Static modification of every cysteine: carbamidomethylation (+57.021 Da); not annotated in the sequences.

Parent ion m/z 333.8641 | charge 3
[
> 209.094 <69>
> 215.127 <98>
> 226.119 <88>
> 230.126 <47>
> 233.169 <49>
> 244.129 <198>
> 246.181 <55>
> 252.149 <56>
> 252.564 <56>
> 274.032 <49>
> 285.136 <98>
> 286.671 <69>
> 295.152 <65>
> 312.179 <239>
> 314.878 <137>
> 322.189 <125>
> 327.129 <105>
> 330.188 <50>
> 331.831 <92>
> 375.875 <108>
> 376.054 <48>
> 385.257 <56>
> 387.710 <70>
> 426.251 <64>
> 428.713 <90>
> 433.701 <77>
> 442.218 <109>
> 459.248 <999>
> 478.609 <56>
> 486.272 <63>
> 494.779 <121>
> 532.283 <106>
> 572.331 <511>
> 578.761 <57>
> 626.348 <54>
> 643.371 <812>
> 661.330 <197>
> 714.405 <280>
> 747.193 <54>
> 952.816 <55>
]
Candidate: ALTAAIFHR [99%]
Mods: none
Theoretical neutral mass: 998.5661 Da
Matched intensity: 64%
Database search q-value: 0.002
Measured neutral mass: 998.570 Da
Residues whose order the peaks leave open: A1-T3, H8-R9
Peak assignments: 459.248 (y3); 643.371 (y5); 572.331 (y4); 714.405 (y6); 312.179 (y2); 244.129 (internal-TAA); 322.189 (y5^2); 442.218 (y3-NH3); 285.136 (internal-FH); 226.119 (internal-TAA-H2O); 286.671 (y4^2); 295.152 (y2-NH3); 626.348 (y5-NH3); 230.126 (y3^2)

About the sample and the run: Origin (species): Galleria mellonella. Saliva diluted in Tris-Cl/NaCl/DTT/glycerol buffer; tryptic peptides separated on Easy-nLC 1000 with PepMap C18 (15 cm), 60 min gradient; Q Exactive HF, data-dependent top-15 HCD, positive mode; Sequest/Proteome Discoverer search. Recorded for this sample: material: saliva; time: larva; medium: beeswax. The peptides come from proteins digested with trypsin. Spectra were acquired on Q Exactive HF.